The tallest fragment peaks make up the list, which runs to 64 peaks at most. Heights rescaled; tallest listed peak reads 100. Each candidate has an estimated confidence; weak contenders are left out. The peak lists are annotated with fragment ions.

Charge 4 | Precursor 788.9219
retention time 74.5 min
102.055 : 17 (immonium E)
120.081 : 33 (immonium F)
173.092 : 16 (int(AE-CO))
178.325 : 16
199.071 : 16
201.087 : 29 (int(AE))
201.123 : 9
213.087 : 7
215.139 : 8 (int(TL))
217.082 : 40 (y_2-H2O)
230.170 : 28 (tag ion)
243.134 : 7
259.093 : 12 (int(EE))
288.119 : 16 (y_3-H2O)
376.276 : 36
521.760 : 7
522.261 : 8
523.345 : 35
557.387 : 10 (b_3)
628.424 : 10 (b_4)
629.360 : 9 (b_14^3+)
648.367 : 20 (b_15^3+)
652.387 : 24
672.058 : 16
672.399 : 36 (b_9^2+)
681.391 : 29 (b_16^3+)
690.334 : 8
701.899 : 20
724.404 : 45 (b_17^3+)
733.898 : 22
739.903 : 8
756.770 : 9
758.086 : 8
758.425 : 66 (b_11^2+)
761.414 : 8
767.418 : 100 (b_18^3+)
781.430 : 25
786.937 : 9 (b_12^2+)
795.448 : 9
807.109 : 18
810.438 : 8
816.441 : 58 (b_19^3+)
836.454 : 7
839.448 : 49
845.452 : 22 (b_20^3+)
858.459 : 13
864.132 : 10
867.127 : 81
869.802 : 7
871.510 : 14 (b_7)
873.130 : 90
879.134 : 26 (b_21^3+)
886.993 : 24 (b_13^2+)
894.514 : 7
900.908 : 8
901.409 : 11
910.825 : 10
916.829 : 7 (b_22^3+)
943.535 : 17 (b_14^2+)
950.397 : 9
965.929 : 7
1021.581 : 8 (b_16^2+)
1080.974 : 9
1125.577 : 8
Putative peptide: (+229.16)-TLLAAGDK(+229.16)DGDGK(+72.02)IGVEEFSTLVAES 0.75 or something else 0.25
Precursor neutral mass: 3151.658 Da

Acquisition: The sample material stems from Mus musculus. Experimental condition: strain: C57BL/6J; material: quadriceps muscle; extract: TiO2 phosphopeptide enrichment (acetyl-lysine flow-through); sex: male; mixed groups: young, aged, aged + Corylin, pooled reference. Digestion: trypsin. Acquisition instrument: Orbitrap Fusion Lumos.